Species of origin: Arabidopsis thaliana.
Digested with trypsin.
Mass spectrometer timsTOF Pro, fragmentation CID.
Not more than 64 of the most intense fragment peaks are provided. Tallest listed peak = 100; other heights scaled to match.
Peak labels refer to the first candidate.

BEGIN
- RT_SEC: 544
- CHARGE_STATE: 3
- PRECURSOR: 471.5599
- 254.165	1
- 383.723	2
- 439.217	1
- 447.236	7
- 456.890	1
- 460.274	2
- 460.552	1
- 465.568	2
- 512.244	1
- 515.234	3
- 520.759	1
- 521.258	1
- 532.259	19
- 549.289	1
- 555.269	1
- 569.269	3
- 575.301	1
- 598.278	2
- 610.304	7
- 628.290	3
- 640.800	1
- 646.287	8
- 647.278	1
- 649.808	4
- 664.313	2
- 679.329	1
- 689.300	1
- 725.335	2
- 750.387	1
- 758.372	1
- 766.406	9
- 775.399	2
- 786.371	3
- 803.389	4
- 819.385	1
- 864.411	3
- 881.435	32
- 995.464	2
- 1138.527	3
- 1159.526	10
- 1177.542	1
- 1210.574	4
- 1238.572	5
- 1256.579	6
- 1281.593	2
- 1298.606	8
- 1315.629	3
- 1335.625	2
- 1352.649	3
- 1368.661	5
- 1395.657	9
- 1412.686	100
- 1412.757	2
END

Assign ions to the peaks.
447.236: y4
610.304: y5
766.406: y6
881.435: y7
1159.526: y9
1315.629: y10
439.217: y10+++
254.165: b2
532.259: b4
647.278: b5
803.389: b6
512.244: b8++
569.269: b9++
1238.572: b10
864.411: y7-NH3
1298.606: y10-NH3
649.808: y10-NH3++
515.234: b4-NH3
786.371: b6-NH3
775.399: a6
1210.574: a10
465.568: parent-H2O+++
1412.686: parent

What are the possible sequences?
PRYDDRYGNTR
P(correct): 0.99